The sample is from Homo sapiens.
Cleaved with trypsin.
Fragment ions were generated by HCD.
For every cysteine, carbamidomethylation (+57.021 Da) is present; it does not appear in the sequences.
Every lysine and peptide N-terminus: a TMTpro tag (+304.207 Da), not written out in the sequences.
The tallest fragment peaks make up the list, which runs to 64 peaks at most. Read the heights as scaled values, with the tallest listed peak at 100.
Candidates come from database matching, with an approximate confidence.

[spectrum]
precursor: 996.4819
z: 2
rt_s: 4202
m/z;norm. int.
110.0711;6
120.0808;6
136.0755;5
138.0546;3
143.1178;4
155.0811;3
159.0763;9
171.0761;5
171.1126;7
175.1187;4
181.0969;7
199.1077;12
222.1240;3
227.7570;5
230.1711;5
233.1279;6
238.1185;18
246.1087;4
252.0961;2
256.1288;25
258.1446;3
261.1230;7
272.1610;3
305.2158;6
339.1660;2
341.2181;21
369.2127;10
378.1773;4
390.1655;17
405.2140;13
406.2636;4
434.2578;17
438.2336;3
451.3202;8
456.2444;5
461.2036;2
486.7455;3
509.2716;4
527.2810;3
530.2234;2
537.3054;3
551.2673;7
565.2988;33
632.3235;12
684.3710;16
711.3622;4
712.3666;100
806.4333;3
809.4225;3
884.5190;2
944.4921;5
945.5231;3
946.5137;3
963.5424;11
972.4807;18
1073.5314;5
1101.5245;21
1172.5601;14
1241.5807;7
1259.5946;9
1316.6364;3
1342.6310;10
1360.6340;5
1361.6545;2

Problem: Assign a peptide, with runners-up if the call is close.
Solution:
#1 EMFPYEASTPTGISAS | confident, 99%

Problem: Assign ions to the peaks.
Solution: 120.08 is immonium F, 136.08 is immonium Y, 143.12 is internal-GI-CO, 159.08 is y2-H2O, 171.11 is internal-GI, 181.10 is internal-TP-H2O, 199.11 is internal-TP, 233.13 is internal-PY-CO, 238.12 is internal-PTG-H2O, 246.11 is y3-H2O, 256.13 is internal-PTG, 258.14 is internal-GIS, 261.12 is internal-PY, 272.16 is internal-TGI, 305.22 is intact tag, 369.21 is internal-PTGI, 390.17 is internal-PYE, 406.26 is a1, 434.26 is b1, 456.24 is internal-PTGIS, 461.20 is internal-PYEA, 527.28 is internal-PTGISA, 537.31 is a2, 565.30 is b2, 632.32 is y7, 684.37 is a3, 712.37 is b3, 809.42 is b4, 944.49 is a5, 972.48 is b5, 1073.53 is a6, 1101.52 is b6, 1172.56 is b7, 1241.58 is b8-H2O, 1259.59 is b8, 1342.63 is b9-H2O, 1360.63 is b9

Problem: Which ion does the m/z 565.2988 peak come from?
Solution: It is b2 at m/z 565.2988: the first 2 residues (EM), charge 1+.